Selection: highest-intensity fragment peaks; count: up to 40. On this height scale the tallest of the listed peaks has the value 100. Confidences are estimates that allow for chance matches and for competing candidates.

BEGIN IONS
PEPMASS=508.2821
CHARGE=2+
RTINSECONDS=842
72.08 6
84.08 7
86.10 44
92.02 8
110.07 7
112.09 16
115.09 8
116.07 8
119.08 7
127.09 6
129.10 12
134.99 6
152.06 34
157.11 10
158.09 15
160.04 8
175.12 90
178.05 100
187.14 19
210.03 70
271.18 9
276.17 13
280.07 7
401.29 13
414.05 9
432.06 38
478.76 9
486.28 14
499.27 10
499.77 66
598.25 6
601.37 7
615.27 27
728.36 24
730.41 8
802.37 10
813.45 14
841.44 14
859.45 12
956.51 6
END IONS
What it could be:
- REEAELLR: very high, 99%
Chemical formula: C42H74N14O15; Calculated mass: 1014.5458 Da; Mass error: +3.8 ppm; Explained intensity: 47%; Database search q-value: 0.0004; Species: Candidatus Nitrospira; Measured neutral mass: 1014.550 Da
Assigned peaks: 175.12 (y1), 401.29 (y3), 601.37 (y5), 730.41 (y6), 859.45 (y7), 615.27 (b5), 728.36 (b6), 841.44 (b7), 157.11 (y1-H2O), 158.09 (y1-NH3), 271.18 (y2-NH3), 598.25 (b5-NH3), 813.45 (a7), 499.77 (prec-NH3++), 86.10 (immonium L/I), 112.09 (immonium R-NH3)

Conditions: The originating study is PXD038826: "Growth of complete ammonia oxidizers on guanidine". The sample comes from Candidatus Nitrospira inopinata. The proteins had been digested by trypsin. Note that the data were acquired on Q Exactive HF with HCD fragmentation.